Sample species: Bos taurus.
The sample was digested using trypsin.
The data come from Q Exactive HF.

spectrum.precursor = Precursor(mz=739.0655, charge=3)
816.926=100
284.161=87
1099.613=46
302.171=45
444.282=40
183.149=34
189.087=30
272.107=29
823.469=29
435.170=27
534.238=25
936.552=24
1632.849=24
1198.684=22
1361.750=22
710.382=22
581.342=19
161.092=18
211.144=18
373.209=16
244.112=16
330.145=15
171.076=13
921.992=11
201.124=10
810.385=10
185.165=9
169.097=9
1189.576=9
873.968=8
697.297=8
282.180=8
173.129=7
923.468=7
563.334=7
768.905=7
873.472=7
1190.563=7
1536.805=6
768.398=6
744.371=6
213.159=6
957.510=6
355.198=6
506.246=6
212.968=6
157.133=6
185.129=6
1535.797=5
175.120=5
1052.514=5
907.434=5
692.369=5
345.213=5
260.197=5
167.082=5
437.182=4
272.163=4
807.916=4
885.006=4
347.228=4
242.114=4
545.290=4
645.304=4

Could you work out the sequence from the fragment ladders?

The precursor is at m/z 739.0655, its charge is 3+, and its neutral mass is 2214.175 Da.

The y-ion series, read from the C-terminus, with a start of 19.018 (water plus a proton):
y2 260.197: +241.179 = a gap consistent with K + L/I
y3 347.228: +87.031 = S
y4 444.282: +97.054 = P
y5 581.342: +137.060 = H
y6 710.382: +129.040 = E
y7 823.469: +113.087 = L/I
y8 936.552: +113.083 = L/I
y9 1099.613: +163.061 = Y
y10 1198.684: +99.071 = V
y11 1361.750: +163.066 = Y
y12 1535.797: +174.047 = C(+71.04)
y13 1632.849: +97.052 = P
MH+ - last y ion: 582.33 = a gap (residues unknown)

Start at 1.007 (a proton) and follow the b series from the N-terminus:
b2 189.087: +188.080 = a gap consistent with G + M, or S + T
b3 302.171: +113.084 = L/I
b4 373.209: +71.038 = A

b 373.209 plus y 1632.849 differs from the neutral mass plus two protons by 210.13 = a gap consistent with L/I + P

Sequence with mass gaps: <gap 188.080>LA<gap 210.13>PC(+71.04)YVYLLEHPS<gap 241.179>. L stands for leucine or isoleucine, which have the same mass.

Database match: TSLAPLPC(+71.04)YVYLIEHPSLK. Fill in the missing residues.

- TS: calculated 188.080, observed 188.080
- PL: calculated 210.137, observed 210.13
- LK: calculated 241.179, observed 241.179
Calculated mass 2214.176 Da; observed 2214.175 Da.

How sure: 0.99
Fragment annotation: 157.133 = LA-CO internal | 161.092 = a2 | 169.097 = AP internal | 171.076 = b2-H2O | 173.129 = SL-CO internal | 183.149 = PL-CO internal | 185.129 = LA internal | 189.087 = b2 | 201.124 = SL internal | 211.144 = PL internal | 244.112 = PC(+71.04)-CO internal | 260.197 = y2 | 272.107 = PC(+71.04) internal | 282.180 = LAP internal | 284.161 = b3-H2O | 302.171 = b3 | 345.213 = a4 | 347.228 = y3 | 355.198 = b4-H2O | 373.209 = b4 | 435.170 = PC(+71.04)Y internal | 444.282 = y4 | 534.238 = PC(+71.04)YV internal | 563.334 = y5-H2O | 581.342 = y5 | 645.304 = PLPC(+71.04)Y internal | 692.369 = y6-H2O | 697.297 = PC(+71.04)YVY internal | 710.382 = y6 | 744.371 = PLPC(+71.04)YV internal | 768.398 = y12++ | 768.905 = y12++ 13C | 807.916 = y13-H2O++ | 810.385 = PC(+71.04)YVYL internal | 816.926 = y13++ | 823.469 = y7 | 873.472 = y14++ | 873.968 = y14++ 13C | 921.992 = y15++ | 936.552 = y8 | 957.510 = y16++ | 1099.613 = y9 | 1198.684 = y10 | 1361.750 = y11 | 1535.797 = y12 | 1536.805 = y12 13C | 1632.849 = y13